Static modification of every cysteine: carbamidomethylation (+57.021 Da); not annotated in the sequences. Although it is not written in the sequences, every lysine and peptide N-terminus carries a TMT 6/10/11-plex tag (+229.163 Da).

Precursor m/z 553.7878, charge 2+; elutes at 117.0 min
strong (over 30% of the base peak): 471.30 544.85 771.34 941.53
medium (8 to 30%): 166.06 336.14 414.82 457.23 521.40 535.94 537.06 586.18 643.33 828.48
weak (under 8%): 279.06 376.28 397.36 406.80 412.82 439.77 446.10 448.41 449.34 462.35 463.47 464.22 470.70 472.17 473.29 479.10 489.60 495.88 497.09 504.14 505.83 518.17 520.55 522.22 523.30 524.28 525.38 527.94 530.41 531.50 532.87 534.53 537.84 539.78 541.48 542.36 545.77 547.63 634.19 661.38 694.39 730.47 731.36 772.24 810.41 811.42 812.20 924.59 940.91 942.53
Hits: {"ENLGQGIM(ox)": "99%"}
PTMs: oxidation on M8; Theoretical neutral mass: 1105.5641 Da; Protein's organism: Rattus norvegicus; Neutral mass: 1105.561 Da; Peptide ends: one end was not made by the enzyme
Fragment assignments:
941.53  b7
544.85  precursor-H2O++
771.34  b5
828.48  b6
336.14  y3
166.06  y1
586.18  b3
521.40  y5
643.33  b4
924.59  b7-NH3
942.53  b7 iso1
522.22  y5 iso1
473.29  b2
464.22  y4
279.06  y2
504.14  y5-NH3
811.42  b6-NH3
810.41  b6-H2O
772.24  b5 iso1

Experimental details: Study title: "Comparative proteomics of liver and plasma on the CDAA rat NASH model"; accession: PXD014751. The sample material stems from Rattus norvegicus. The sample: strain: Han Wistar (RjHan:WI); time: 12 weeks on diet; diet: CDAA and CSAA animals mixed in one TMT plex. Cleaved with trypsin. Precursors were fragmented using CID; instrument: Orbitrap Fusion Lumos. Fragment masses are of low resolution, good to about 0.5 m/z.